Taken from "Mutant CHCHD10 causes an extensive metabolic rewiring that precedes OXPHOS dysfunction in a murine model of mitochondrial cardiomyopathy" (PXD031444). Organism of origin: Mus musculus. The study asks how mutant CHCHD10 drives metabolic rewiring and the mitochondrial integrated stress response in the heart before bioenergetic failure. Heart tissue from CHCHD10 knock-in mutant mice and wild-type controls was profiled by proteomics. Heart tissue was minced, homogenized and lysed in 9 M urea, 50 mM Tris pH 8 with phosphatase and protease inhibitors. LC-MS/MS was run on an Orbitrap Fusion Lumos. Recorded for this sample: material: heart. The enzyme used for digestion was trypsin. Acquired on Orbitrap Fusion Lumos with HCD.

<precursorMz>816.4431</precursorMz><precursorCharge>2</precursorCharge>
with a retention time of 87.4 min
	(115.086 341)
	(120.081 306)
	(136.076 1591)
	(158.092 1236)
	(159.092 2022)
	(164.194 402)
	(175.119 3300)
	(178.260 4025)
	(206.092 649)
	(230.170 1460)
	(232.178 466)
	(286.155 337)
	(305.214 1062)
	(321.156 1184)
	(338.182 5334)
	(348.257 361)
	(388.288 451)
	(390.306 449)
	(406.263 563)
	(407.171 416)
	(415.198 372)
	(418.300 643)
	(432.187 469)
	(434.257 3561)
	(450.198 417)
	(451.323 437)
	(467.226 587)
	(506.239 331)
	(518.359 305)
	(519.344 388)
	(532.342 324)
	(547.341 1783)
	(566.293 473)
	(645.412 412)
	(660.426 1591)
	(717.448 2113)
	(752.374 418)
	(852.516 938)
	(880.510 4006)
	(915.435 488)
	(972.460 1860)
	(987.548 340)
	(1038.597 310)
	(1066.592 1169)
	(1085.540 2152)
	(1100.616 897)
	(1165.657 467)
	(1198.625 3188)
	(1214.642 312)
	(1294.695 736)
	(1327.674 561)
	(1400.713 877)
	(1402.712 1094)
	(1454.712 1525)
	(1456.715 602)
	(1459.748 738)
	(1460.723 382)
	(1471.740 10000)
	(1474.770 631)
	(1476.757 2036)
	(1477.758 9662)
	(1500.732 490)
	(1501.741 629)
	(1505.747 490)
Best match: (+304.21)-EILGYWVEYR, very high
Modifications: a TMTpro tag on the N-terminus
Molecular formula: C72[13C]7H115N15[15N]2O20
Calculated monoisotopic mass: 1630.8680 Da
Explained intensity: 51%
Bond coverage: 9 of 9
Protein match: Titin (Ttn, A2ASS6)
Precursor neutral mass: 1630.872 Da
Order taken from the database: none
Peak identities: 338.18 [y2], 880.51 [b5], 434.26 [b1], 175.12 [y1], 1198.63 [y9], 1085.54 [y8], 717.45 [b4], 159.09 [immonium W], 972.46 [y7], 547.34 [b2], 136.08 [immonium Y], 660.43 [b3], 158.09 [y1-NH3], 321.16 [y2-NH3], 1066.59 [b6], 305.21 [cleaved tag], 852.52 [a5], 1294.70 [b8], 467.23 [y3], 406.26 [a1], 915.44 [y6], 566.29 [y4], 1165.66 [b7], 752.37 [y5], 450.20 [y3-NH3], 407.17 [internal-GYW], 519.34 [a2], 415.20 [internal-WVE], 286.16 [internal-WV], 506.24 [internal-GYWV], 1038.60 [a6]